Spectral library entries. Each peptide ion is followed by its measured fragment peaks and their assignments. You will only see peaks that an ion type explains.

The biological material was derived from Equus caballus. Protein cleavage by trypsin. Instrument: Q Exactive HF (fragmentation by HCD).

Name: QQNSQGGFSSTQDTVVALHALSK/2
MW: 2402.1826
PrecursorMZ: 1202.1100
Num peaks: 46
234.146 10 y2
239.116 5 b2-H2O
240.099 9 b2-NH3
257.125 10 b2
322.189 6 int(ALH)
347.230 10 y3
354.143 13 b3-NH3
371.169 7 b3
418.268 22 y4
440.192 9 b4-H2O
441.174 14 b4-NH3
458.202 9 b4
555.328 40 y5
568.251 7 b5-H2O
569.234 9 b5-NH3
626.256 10 b6-NH3
668.412 21 y6
683.278 11 b7-NH3
739.450 41 y7
830.348 9 b8-NH3
838.518 25 y8
909.482 6 y18(2+)
917.379 5 b9-NH3
937.591 8 y9
984.472 5 b19-H2O(2+)
1017.020 5 y20(2+)
1019.991 8 b20-H2O(2+)
1038.635 20 y10
1074.046 11 y21(2+)
1076.528 6 b21-H2O(2+)
1153.665 16 y11
1193.109 63 p-H2O(2+)
1193.595 100 p-NH3(2+)
1382.771 19 y13
1469.807 25 y14
1556.836 42 y15
1703.904 13 y16
1760.927 17 y17
1799.931 5 y18-H2O
1817.956 48 y18
1830.875 4 b18-H2O
1928.988 8 y19-NH3
1946.009 7 y19
1968.930 5 b19-NH3
2033.042 10 y20
2147.098 9 y21
Match confidence: very strong, 99%